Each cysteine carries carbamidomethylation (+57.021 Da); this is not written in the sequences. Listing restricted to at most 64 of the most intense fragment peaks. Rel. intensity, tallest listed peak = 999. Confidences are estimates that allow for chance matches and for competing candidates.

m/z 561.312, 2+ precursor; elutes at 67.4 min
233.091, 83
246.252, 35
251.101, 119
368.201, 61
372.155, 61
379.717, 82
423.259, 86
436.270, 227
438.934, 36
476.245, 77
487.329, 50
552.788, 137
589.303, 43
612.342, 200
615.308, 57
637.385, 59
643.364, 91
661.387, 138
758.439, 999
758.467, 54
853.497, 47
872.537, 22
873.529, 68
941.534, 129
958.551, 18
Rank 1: YSLPSSLVQK
Estimated confidence: 0.99
Elemental formula: C51H84N12O16 | Monoisotopic mass: 1120.6128 Da | Intensity explained: 62% | Cleavages seen: 5 of 9 | From protein: SusC-like TonB-dependent receptor (Fjoh_0403, A5FMY7) | Position in protein: 1015-1024 | Termini: one end was not made by the enzyme | Residues whose order the peaks leave open: L7-K10
Assigned peaks: b2-H2O 233.091, b2 251.101, y7++ 379.717, y8++ 436.270, y4 487.329, y6 661.387, y7 758.439, y9-NH3 941.534, y9 958.551

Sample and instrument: The sample was sourced from Flavobacterium johnsoniae. Sample details: medium: CYE medium. The digesting enzyme was trypsin. The instrument was timsTOF Pro.